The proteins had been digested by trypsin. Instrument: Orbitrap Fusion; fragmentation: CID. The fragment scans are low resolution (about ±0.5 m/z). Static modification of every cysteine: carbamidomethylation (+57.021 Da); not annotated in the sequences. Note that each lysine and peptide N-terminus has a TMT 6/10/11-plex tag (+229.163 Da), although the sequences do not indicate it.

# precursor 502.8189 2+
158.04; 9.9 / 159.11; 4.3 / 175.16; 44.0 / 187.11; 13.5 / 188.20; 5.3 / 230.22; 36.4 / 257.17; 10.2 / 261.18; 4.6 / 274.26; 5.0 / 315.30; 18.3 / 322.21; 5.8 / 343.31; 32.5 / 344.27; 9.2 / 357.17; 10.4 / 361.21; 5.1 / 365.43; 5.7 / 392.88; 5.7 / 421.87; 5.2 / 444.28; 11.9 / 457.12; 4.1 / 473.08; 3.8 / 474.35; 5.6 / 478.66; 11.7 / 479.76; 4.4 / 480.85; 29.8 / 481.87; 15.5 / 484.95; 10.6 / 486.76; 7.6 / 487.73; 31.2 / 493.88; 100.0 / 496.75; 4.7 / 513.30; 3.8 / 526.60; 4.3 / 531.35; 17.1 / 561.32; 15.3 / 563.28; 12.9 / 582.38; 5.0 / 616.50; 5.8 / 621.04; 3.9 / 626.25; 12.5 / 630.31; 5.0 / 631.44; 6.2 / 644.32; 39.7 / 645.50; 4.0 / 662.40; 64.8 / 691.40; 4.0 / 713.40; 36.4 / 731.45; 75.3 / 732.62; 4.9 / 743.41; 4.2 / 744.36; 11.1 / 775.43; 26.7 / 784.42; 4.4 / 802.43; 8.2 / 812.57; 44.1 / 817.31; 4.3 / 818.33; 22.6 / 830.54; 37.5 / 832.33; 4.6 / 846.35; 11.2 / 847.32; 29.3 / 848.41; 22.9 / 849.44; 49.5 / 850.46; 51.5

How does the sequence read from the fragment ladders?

With m/z 502.8189 and charge 2+, the precursor has a neutral mass of 1003.623 Da.

Series: y; read from: C-terminus; start: water plus a proton (19.018):
y1 175.16: +156.14 = R
y2 274.26: +99.10 = V
y3 361.21: +86.95 = S
y4 474.35: +113.14 = L/I
y5 561.32: +86.97 = S
y6 662.40: +101.08 = T
From the final y ion to the full peptide (MH+): 342.23 = L/I with the terminal +229.16

b ladder (N-terminus first), start = proton (1.007):
b1 343.31: +342.30 = L/I with the terminal +229.16
b2 444.28: +100.97 = T
b3 531.35: +87.07 = S
b4 644.32: +112.97 = L/I
b5 731.45: +87.13 = S
b6 830.54: +99.09 = V
Delta (MH+ - H2O - last b): 156.08 = R

Peptide matched to the spectrum: LTSLSVR, computed mass 1003.623 Da. Telling L from I takes more than these masses.

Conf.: 99%
Annotation: 493.88 (p-H2O²⁺), 731.45 (b5), 662.40 (y6), 812.57 (b6-H2O), 175.16 (y1), 644.32 (b4), 830.54 (b6), 713.40 (b5-H2O), 343.31 (b1), 315.30 (a1), 531.35 (b3), 561.32 (y5), 444.28 (b2), 257.17 (y2-NH3), 158.04 (y1-NH3), 474.35 (y4), 361.21 (y3), 274.26 (y2), 732.62 (b5 13C), 645.50 (b4 13C), 513.30 (b3-H2O)